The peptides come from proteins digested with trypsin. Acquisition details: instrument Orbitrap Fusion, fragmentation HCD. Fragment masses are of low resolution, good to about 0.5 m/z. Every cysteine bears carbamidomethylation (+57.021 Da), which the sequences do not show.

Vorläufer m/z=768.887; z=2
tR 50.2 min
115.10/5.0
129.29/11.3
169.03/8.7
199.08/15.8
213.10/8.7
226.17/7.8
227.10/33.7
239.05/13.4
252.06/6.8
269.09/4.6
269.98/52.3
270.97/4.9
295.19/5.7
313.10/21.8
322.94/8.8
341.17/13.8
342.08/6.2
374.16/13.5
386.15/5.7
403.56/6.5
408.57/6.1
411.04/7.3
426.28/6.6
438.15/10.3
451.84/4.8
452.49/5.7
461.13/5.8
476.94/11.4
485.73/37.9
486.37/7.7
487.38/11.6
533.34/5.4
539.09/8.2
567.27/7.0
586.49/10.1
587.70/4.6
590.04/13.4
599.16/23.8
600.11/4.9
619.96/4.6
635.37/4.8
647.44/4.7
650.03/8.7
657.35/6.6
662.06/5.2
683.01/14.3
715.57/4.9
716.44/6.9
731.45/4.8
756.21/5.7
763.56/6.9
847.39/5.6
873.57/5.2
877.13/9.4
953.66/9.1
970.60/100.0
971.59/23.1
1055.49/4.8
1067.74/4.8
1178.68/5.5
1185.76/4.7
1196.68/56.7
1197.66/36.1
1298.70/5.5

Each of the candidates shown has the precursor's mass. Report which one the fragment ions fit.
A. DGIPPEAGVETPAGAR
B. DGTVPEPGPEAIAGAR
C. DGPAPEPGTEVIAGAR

Candidate C.

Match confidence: 99%
Explained peaks: b_3-H2O at 252.06, b_3 at 269.98, a_4 at 313.10, b_4-H2O at 322.94, b_4 at 341.17, y_4 at 374.16, b_5 at 438.15, y_10-H2O²⁺ at 476.94, y_10²⁺ at 485.73, y_5 at 487.38, a_6 at 539.09, b_6 at 567.27, y_6 at 586.49, y_12-H2O²⁺ at 590.04, y_12²⁺ at 599.16, y_14²⁺ at 683.01, y_7 at 715.57, y_9 at 873.57, y_10-NH3 at 953.66, y_10 at 970.60, y_10 iso1 at 971.59, y_12-H2O at 1178.68, y_12 at 1196.68, y_12 iso1 at 1197.66